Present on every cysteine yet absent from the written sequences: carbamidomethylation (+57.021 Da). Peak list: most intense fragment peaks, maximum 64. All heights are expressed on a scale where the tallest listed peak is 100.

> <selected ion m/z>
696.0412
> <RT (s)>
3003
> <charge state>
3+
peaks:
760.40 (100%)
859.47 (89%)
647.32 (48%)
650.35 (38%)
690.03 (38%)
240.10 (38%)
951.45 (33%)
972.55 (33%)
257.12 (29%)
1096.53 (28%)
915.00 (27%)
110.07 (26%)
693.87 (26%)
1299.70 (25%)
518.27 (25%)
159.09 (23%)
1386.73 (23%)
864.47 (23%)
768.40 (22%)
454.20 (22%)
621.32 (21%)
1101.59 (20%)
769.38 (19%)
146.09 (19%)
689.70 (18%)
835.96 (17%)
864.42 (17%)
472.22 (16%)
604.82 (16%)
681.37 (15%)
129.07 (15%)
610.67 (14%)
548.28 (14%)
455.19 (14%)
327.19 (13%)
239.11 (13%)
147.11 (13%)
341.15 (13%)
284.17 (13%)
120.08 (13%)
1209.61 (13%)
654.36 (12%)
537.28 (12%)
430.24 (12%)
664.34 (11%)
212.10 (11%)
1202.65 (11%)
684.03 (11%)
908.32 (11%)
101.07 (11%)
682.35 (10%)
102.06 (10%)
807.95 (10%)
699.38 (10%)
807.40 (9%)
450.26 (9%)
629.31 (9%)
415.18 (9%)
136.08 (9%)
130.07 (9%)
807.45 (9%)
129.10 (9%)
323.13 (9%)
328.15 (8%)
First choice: QSEKKVSPTEIVLESFHK
Match confidence: probable
Mods: none | Formula: C93H152N24O30 | Monoisotopic mass: 2085.1106 Da | Mass error: -4.2 ppm | From protein: Protein NPAT (NPAT, Q14207) | Position in protein: 1145-1162 | Taxon: Homo sapiens | Observed mass: 2085.102 Da | Residues the ladder does not order: Q1-K4, K5-V6, S15-F16
Ion assignments:
- 101.07: a1
- 102.06: E immonium
- 110.07: H immonium
- 120.08: F immonium
- 129.10: y1-H2O
- 147.11: y1
- 284.17: y2
- 328.15: int PTE
- 415.18: int SPTE
- 430.24: y7²⁺
- 518.27: y4
- 629.31: y5-H2O
- 647.32: y5
- 650.35: y11²⁺
- 693.87: y12²⁺
- 760.40: y6
- 807.45: y14²⁺
- 807.95: y14²⁺ iso1
- 859.47: y7
- 972.55: y8
- 1101.59: y9
- 1202.65: y10
- 1299.70: y11
- 1386.73: y12

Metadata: Biological source: Homo sapiens. Recorded for this sample: strain: U2OS; material: cells; method: Q Exactive HF; fraction: F4. Fragmented by HCD.